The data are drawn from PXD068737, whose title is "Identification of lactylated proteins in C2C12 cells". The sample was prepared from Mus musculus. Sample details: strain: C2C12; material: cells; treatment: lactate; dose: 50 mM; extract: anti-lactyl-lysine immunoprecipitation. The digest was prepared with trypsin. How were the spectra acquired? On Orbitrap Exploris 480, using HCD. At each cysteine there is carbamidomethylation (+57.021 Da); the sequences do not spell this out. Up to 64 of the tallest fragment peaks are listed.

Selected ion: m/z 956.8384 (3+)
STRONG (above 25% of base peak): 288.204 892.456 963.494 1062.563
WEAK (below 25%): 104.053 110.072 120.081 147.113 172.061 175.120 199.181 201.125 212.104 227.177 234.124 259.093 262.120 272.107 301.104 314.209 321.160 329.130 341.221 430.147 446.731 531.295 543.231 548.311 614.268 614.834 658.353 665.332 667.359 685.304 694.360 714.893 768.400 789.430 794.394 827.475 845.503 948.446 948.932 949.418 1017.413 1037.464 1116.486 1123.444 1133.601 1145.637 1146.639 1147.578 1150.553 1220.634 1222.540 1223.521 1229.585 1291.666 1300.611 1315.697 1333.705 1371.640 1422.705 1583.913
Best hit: LISFSPTVNTSVSIMASAVAPTYAGDLR, probability 0.99
PTMs: none | Molecular formula: C127H206N32O41S | Calculated monoisotopic mass: 2867.4739 Da | Intensity explained: 53% | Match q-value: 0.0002 | From protein: Supervillin (Svil, Q8K4L3) | Position in protein: 827-854 | Measured neutral mass: 2867.493 Da | Residues whose order the peaks leave open: F4-S5, P6-S13, P21-T22, A24-D26
Annotation: y8+ = 892.456, y9+ = 963.494, y10+ = 1062.563, y2+ = 288.204, a2+ = 199.181, y12+ = 1220.634, b13-H2O+ = 1315.697, b2+ = 227.177, imm(F) = 120.081, y11+ = 1133.601, imm(M) = 104.053, b5+ = 548.311, y13+ = 1291.666, b3+ = 314.209, y8++ = 446.731, y1+ = 175.120, y15++ = 768.400, y5+ = 531.295, b8-H2O+ = 827.475, y14+ = 1422.705, y6+ = 694.360, b13+ = 1333.705, internal IS = 201.125